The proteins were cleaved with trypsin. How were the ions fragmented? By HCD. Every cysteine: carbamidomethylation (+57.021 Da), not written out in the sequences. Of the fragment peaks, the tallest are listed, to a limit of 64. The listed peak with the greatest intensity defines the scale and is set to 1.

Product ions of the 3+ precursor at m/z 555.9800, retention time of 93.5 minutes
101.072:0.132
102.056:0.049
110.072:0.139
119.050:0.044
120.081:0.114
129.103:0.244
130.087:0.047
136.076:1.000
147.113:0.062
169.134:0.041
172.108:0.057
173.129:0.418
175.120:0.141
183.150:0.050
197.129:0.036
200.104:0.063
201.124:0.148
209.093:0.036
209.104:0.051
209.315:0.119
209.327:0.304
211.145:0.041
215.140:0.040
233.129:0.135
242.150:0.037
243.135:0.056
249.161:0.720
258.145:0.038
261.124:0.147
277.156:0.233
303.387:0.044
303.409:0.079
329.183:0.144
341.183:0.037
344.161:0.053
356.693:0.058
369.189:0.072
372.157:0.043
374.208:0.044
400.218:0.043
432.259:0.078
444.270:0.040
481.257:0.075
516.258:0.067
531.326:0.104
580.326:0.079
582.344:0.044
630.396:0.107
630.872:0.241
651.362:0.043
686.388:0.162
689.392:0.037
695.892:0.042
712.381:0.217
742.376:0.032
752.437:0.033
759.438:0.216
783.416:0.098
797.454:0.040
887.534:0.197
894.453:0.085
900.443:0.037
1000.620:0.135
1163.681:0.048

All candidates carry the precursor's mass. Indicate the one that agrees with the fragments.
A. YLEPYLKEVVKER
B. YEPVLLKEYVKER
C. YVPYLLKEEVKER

Final answer: A, YLEPYLKEVVKER. Matched b and y ions per candidate: 12 for A, 3 for B and 3 for C.

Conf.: confident
Explained peaks: 136.076 (Y immonium) | 249.161 (a(2)) | 630.872 (y(10)(2+)) | 277.156 (b(2)) | 759.438 (y(6)) | 887.534 (y(7)) | 686.388 (y(11)-18(2+)) | 261.124 (int PY) | 175.120 (y(1)) | 233.129 (int PY-28) | 1000.620 (y(8)) | 630.396 (y(5)) | 531.326 (y(4)) | 432.259 (y(3)) | 243.135 (int LE) | 102.056 (E immonium) | 1163.681 (y(9)) | 374.208 (int PYL) | 582.344 (y(9)(2+)) | 215.140 (int LE-28) | 444.270 (y(7)(2+)) | 258.145 (int KE)